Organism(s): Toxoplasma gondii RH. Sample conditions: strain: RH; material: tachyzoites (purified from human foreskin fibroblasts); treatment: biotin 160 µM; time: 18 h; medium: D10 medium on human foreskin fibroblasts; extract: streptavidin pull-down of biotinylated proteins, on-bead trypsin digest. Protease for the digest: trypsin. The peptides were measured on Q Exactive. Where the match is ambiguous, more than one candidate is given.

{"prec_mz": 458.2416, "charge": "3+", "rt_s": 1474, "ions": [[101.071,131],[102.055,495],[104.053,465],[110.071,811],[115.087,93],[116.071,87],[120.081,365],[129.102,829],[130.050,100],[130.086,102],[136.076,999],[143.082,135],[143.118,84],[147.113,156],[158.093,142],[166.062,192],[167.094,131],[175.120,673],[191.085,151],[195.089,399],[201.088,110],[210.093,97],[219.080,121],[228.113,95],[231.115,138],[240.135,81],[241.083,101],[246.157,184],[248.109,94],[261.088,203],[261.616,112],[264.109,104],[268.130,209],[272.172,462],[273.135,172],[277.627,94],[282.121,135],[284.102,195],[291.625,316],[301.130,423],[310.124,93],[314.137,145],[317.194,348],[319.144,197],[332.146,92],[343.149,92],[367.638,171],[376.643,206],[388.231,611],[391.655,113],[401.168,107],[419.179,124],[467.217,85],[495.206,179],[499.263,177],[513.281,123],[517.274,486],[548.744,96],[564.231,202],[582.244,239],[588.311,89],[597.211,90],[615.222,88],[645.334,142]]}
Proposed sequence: IKVEEEGAEAAAR (confidence 99%)
Share of listed intensity explained: 23% | Bond coverage: 7 of 12 | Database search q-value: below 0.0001 | Protein: Signal recognition particle subunit SRP72 (BN1205_055460, V4Z883) | Protein positions: 77-89 | Neutral mass: 1371.703 Da | Order not fixed by the main ion series: I1-E6
Explained peaks:
mz,ion
102.055,immonium E
158.093,y(1)-NH3
175.120,y(1)
246.157,y(2)
317.194,y(3)
388.231,y(4)
499.263,y(5)-H2O
517.274,y(5)
588.311,y(6)
645.334,y(7)